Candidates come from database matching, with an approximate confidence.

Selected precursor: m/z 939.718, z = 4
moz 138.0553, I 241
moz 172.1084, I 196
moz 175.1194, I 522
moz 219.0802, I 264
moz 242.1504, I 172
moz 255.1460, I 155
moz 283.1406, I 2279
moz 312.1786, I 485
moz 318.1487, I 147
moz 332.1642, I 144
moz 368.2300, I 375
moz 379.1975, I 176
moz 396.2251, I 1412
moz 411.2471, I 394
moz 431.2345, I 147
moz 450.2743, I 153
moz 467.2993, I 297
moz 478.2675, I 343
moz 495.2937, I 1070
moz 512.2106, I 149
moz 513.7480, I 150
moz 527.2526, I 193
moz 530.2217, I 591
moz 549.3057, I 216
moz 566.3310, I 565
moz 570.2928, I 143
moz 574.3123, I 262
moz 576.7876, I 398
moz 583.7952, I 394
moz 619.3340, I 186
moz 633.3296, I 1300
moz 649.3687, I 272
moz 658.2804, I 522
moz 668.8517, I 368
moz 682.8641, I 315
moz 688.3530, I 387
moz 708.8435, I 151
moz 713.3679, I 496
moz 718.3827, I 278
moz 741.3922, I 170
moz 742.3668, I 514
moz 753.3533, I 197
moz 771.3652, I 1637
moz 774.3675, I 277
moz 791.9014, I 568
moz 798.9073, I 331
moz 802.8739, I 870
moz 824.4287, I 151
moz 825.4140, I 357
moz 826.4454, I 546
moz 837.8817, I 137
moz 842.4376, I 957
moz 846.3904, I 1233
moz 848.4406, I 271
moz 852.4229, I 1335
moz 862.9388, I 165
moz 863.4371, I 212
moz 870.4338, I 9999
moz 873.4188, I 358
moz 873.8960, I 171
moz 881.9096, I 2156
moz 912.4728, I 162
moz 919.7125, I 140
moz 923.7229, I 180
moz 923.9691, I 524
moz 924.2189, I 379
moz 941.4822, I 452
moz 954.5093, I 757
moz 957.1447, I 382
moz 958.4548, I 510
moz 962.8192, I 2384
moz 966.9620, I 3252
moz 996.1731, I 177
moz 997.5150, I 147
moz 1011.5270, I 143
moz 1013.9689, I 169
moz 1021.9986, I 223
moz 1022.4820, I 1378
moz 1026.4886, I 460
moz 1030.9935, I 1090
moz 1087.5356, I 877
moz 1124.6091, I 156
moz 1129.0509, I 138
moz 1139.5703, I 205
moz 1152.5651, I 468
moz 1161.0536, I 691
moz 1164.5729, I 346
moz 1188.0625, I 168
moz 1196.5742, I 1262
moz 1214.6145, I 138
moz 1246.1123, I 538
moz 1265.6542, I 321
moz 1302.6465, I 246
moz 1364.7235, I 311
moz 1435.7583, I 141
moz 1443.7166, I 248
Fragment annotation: 175.1194 is y1 +R | 312.1786 is y2 +H | 411.2471 is y3 +V | 574.3123 is y4 +Y | 688.3530 is y5 +N | 825.4140 is y6 +H | 1026.4886 is y8 +SN | 513.7480 is y8 2+ | 1139.5703 is y9 +L | 570.2928 is y9 2+ | 1302.6465 is y10 +Y | 708.8435 is y11 2+ +N | 774.3675 is y12 2+ +M | 802.8739 is y13 2+ +G | 846.3904 is y14 2+ +S | 881.9096 is y15 2+ +A | 966.9620 is y17 2+ +GI | 1030.9935 is y18 2+ +Q | 1087.5356 is y19 2+ +L | 1161.0536 is y20 2+ +M[Oxidation] | 1196.5742 is y21 2+ +A | 1246.1123 is y22 2+ +V | 1443.7166 is y26 2+ | 962.8192 is y26 3+ | 530.2217 is b4 | 658.2804 is b5 +Q | 771.3652 is b6 +L | 870.4338 is b7 +V | 1152.5651 is b10 +PGQ | 576.7876 is b10 2+ | 1265.6542 is b11 +L | 633.3296 is b11 2+ | 1364.7235 is b12 +V | 682.8641 is b12 2+ | 1435.7583 is b13 +A | 718.3827 is b13 2+ | 791.9014 is b14 2+ +M[Oxidation] | 848.4406 is b15 2+ +L | 912.4728 is b16 2+ +Q | 837.8817 is y14-NH3 2+ | 958.4548 is y17-NH3 2+ | 1022.4820 is y18-NH3 2+ | 1129.0509 is y20-CH4SO 2+ | 1164.5729 is y21-CH4SO 2+ | 1188.0625 is y21-NH3 2+ | 512.2106 is b4-H2O | 753.3533 is b6-H2O | 852.4229 is b7-H2O | 842.4376 is a7 | 923.7229 is precursor-CH4SO 4+ | 219.0802 is internal AM[Oxidation] | 242.1504 is internal QL | 283.1406 is internal PGQ | 318.1487 is internal VAM[Oxidation] | 332.1642 is internal AM[Oxidation]L | 396.2251 is internal PGQL | 431.2345 is internal LVAM[Oxidation] | 495.2937 is internal PGQLV | 566.3310 is internal PGQLVA | 923.9691 is precursor-CH4SO 4+ 13C | 924.2189 is precursor-CH4SO 4+ 13C2
Top candidate: EREDQLVPGQLVAM[Oxidation]LQGIASGMNYLSNHNYVHR - very strong
Formula: C161H255N49O51S2
Theoretical neutral mass: 3754.8308 Da
Intensity explained: 84%
Bonds covered: 25 of 32
From protein: Ephrin type-A receptor 1 (EPHA1, P21709)
Taxon: Homo sapiens

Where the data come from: The analysed material came from Homo sapiens. The proteins underwent trypsin digestion. The experiment used HCD for fragmentation.